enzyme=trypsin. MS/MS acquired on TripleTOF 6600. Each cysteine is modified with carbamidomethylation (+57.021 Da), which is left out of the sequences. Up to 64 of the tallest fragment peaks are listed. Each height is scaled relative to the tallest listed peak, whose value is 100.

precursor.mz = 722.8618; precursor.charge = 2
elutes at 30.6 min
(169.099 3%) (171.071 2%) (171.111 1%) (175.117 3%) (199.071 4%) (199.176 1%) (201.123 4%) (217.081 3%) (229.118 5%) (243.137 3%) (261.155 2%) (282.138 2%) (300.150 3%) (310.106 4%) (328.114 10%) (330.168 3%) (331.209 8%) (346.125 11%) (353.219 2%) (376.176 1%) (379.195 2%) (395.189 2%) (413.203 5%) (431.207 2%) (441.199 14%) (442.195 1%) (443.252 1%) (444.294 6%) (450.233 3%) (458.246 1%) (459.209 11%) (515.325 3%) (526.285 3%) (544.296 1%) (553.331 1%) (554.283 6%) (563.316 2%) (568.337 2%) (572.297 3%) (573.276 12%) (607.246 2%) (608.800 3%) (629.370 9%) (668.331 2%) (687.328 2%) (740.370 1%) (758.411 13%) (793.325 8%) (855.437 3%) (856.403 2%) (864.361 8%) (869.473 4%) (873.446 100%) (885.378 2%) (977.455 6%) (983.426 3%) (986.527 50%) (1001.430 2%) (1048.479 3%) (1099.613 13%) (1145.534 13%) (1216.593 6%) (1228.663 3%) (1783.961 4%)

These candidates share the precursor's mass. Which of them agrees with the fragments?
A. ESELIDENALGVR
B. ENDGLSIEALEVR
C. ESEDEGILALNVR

ESELIDENALGVR, listed as A.

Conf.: high
Ions assigned:
- y1, 175.117
- b2-H2O, 199.071
- int ID-CO, 201.123
- b2, 217.081
- int ID, 229.118
- b3-H2O, 328.114
- int SEL, 330.168
- y3, 331.209
- b3, 346.125
- b4-H2O, 441.199
- int SELI, 443.252
- y4, 444.294
- b4, 459.209
- y5, 515.325
- a5, 544.296
- b5-H2O, 554.283
- b5, 572.297
- y6, 629.370
- b6, 687.328
- y7, 758.411
- y8-H2O, 855.437
- y8-NH3, 856.403
- y8, 873.446
- b9-H2O, 983.426
- y9, 986.527
- b9, 1001.430
- y10, 1099.613
- y11, 1228.663